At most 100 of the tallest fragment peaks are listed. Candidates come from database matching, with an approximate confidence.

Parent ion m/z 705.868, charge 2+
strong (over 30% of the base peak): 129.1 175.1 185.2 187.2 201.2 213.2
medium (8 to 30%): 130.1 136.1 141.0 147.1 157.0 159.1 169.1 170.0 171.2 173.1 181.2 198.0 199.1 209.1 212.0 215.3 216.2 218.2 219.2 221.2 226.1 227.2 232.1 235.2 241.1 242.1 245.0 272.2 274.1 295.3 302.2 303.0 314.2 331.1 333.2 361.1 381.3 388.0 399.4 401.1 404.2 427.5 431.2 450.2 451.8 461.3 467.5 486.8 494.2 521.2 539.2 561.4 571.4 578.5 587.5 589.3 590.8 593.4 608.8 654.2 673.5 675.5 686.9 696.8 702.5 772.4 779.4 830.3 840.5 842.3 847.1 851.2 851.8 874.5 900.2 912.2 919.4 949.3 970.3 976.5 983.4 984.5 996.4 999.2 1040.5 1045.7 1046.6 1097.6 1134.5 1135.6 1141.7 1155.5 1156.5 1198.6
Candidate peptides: {"LVGTGGM[+15.9949]GEVYLAK": "99%"}
Modified residues: oxidation on M7 | Intensity explained: 29% | Bond coverage: 10 of 13 | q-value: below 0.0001 | Neutral mass: 1409.721 Da | Order taken from the database: L1-V2, G6-M7, G8-E9
Marked peaks:
185.2 a2
213.2 b2
129.1 y1-H2O
201.2 y2-NH3
1040.5 y10
136.1 immonium Y
218.2 y2
696.8 precursor-H2O(2+)
593.4 y5
983.4 y9
147.1 y1
494.2 y4
779.4 y7
314.2 y3-NH3
571.4 y11(2+)
984.5 y9 M+1
1141.7 y11
331.1 y3
1198.6 y12

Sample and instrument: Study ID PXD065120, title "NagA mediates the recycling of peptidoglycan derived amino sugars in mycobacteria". The sample was taken from Mycolicibacterium smegmatis. The proteins underwent trypsin digestion. Note that the instrument was Orbitrap Fusion. Fragment masses are of low resolution, good to about 0.5 m/z.